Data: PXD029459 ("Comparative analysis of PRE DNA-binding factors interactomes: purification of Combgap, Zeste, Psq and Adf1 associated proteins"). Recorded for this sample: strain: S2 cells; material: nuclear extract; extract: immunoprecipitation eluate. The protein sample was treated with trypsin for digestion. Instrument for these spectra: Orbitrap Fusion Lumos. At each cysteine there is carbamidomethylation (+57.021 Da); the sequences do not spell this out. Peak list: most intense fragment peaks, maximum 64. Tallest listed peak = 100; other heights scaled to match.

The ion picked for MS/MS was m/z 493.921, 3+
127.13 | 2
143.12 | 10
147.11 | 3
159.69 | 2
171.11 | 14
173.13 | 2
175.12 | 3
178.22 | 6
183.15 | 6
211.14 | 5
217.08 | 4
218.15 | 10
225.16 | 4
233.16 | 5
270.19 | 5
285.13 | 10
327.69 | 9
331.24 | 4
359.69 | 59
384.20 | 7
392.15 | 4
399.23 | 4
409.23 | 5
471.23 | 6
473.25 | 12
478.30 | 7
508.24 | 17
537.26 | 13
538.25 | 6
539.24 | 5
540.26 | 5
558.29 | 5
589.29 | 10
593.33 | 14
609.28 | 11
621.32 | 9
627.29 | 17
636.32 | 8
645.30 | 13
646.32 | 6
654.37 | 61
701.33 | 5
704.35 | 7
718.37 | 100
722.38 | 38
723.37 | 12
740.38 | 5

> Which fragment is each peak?
147.11 -> y1 | 218.15 -> y2 | 331.24 -> y3 | 478.30 -> y4 | 593.33 -> y5 | 722.38 -> y6 | 285.13 -> b2 | 384.20 -> b3 | 471.23 -> b4 | 645.30 -> b6 | 704.35 -> y6-H2O | 409.23 -> y7-H2O 2+ | 540.26 -> b5-H2O | 627.29 -> b6-H2O | 740.38 -> b7-H2O | 392.15 -> int EDF

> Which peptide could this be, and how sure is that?
1) FHVSSSLEDFIAK	confident, 99%

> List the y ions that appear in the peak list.
y1, y2, y3, y4, y5 and y6.

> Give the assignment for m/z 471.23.
The annotation at m/z 471.23 is b4, which stands for the first 4 residues (FHVS), charge 1+.

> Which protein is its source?
Lysine--tRNA ligase (Aats-lys-RC, G7H7Z0), residues 114 to 126 (other genes whose proteins hold it: 1).